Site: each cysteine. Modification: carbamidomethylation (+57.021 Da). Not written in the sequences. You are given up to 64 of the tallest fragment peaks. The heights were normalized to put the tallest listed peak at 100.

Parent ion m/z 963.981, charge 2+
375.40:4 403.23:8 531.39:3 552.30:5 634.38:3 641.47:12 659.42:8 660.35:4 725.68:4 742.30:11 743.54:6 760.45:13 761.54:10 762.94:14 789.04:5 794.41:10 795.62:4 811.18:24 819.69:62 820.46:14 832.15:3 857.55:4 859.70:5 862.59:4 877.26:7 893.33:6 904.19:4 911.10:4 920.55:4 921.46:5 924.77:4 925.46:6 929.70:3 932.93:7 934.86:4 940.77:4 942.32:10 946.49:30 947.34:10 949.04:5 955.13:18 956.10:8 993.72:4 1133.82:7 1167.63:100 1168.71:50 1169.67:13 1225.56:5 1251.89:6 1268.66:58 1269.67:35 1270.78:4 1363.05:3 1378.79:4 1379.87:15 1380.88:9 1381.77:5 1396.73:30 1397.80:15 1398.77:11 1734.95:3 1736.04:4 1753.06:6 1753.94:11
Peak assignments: [(552.30, "y4"), (794.41, "y6 +QN"), (1167.63, "y9 +PLY"), (1268.66, "y10 +T"), (1396.73, "y11 +Q"), (762.94, "y12^2+ +K"), (920.55, "y15^2+ +SDL"), (403.23, "b4"), (531.39, "b5 +K"), (659.42, "b6 +Q"), (760.45, "b7 +T"), (857.55, "b8 +P"), (1378.79, "y11-H2O"), (641.47, "b6-H2O"), (742.30, "b7-H2O"), (819.69, "y13^2+ or b14^2+"), (955.13, "precursor-H2O^2+"), (660.35, "b6 iso1"), (1168.71, "y9 iso1"), (1269.67, "y10 iso1"), (1397.80, "y11 iso1")]
Proposed sequence: SSDLKQTPLYQNYVDR
Confidence: almost certain
Could also be: none found
Theoretical neutral mass: 1925.9483 Da | Share of listed intensity explained: 60% | Cleavages seen: 8 of 15 | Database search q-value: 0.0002 | Source protein: Aminomethyltransferase (gcvT, P64224) | Organism: Staphylococcus aureus | Precursor neutral mass: 1925.947 Da

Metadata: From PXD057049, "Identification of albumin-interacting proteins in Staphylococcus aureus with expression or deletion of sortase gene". Sample species: Staphylococcus aureus. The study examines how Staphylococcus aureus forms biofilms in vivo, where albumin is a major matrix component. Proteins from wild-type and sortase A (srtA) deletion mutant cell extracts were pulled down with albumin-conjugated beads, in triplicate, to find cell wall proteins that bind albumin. Recorded for this sample: genotype: srtA deletion; treatment: albumin bait; extract: albumin pull-down. Protease for the digest: trypsin. For these measurements the instrument was LTQ Orbitrap Elite and fragmentation was done by CID. MS2 resolution: low (0.5 m/z tolerance).